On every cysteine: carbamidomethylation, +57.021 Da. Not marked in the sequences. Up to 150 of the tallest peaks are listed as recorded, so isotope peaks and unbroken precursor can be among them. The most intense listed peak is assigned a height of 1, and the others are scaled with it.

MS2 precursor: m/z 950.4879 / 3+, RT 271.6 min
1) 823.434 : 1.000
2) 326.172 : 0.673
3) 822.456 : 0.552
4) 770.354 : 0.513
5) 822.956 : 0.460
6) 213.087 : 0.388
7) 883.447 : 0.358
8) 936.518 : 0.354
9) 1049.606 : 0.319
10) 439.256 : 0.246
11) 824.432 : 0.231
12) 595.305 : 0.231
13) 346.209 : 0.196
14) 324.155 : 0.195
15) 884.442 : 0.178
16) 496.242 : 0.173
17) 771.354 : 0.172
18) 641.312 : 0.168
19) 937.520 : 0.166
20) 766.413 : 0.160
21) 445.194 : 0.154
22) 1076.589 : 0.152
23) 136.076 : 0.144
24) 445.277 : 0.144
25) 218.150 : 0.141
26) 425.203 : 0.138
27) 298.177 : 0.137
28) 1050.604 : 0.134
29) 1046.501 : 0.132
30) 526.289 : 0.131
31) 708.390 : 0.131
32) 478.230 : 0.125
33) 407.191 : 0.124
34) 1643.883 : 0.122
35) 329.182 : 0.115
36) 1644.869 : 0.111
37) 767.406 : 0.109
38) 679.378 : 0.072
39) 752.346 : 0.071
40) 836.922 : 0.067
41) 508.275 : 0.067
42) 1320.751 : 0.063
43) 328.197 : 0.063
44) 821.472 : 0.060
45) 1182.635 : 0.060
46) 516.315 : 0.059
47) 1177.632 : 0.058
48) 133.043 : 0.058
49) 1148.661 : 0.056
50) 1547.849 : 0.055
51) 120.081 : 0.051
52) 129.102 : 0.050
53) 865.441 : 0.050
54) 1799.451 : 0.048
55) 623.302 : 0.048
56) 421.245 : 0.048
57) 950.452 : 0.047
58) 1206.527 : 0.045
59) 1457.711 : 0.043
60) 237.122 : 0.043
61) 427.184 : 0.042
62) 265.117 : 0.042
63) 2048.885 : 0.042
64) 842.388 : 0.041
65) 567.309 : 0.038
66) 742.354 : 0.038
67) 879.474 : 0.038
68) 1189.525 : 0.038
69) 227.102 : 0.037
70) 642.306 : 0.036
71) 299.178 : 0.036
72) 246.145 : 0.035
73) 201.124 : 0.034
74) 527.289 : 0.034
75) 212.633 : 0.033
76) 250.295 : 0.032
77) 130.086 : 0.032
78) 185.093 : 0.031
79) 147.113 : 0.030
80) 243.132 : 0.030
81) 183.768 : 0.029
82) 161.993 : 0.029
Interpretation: (+43.01)-QILDEKIYCPPEASVLLASYAVQAK
How sure: high
Mods: carbamylation on the N-terminus | Calculated mass: 2848.4681 Da | Precursor error: -9.2 ppm | Backbone bonds with an ion: 10 of 24 | Organism: Homo sapiens | Observed mass: 2848.442 Da
Fragment annotation: y1 = 147.113, y2 = 218.150, y3 = 346.209, y4 = 445.277, y5 = 516.315, y6 = 679.378, y7 = 766.413, y13 = 1320.751, y16 = 1643.883, y16++ = 822.456, b5 = 642.306, y1-H2O = 129.102, y1-NH3 = 130.086, y2-NH3 = 201.124, y3-H2O = 328.197, y3-NH3 = 329.182, b4-NH3 = 496.242, internal PPE = 324.155, imm C(cam) = 133.043, imm Y = 136.076, y16++ isotope = 822.956

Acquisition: In terms of species, the sample is from Homo sapiens. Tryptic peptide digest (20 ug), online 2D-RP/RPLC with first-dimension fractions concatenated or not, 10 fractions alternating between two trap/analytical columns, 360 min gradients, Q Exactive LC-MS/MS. Conditions of this sample: fraction: 10. The peptides come from proteins digested with trypsin. Fragmented by HCD.